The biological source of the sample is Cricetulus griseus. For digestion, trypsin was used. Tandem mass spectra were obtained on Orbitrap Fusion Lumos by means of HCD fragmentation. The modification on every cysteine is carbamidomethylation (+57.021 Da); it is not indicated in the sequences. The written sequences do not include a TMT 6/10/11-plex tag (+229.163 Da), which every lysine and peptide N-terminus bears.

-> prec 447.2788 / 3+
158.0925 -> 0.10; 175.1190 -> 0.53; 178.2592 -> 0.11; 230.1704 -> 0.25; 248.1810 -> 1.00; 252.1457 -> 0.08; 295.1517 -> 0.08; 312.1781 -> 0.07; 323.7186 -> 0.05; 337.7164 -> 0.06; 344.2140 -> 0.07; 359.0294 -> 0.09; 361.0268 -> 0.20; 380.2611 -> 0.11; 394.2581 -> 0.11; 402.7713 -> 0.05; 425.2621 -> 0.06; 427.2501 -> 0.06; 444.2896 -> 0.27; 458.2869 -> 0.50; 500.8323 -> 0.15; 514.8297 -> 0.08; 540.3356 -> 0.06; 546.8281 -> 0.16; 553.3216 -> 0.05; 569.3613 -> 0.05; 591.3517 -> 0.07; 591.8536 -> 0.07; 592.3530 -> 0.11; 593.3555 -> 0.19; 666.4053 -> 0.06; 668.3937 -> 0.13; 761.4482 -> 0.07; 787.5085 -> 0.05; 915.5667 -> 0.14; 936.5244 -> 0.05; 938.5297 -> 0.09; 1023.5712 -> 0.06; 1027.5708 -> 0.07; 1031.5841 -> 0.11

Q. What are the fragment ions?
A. y(1) (175.12), y(2) (312.18), y(3) (425.26), y(4) (553.32), b(3) (787.51), b(3) 2+ (394.26), b(4) (915.57), b(4) 2+ (458.29), b(5) 2+ (514.83), y(1)-NH3 (158.09), y(2)-NH3 (295.15), tag ion (230.17)

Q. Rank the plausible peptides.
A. AKQ(+0.98)QIHR (prob. 0.95)

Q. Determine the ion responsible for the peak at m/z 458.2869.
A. The peak at m/z 458.2869 comes from b(4) 2+, that is, the first 4 residues (AKQQ), charge 2+.

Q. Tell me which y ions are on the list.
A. y1, y2, y3 and y4.

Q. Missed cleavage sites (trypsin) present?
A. 1 in total, after K2.

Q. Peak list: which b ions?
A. b3, b4 and b5.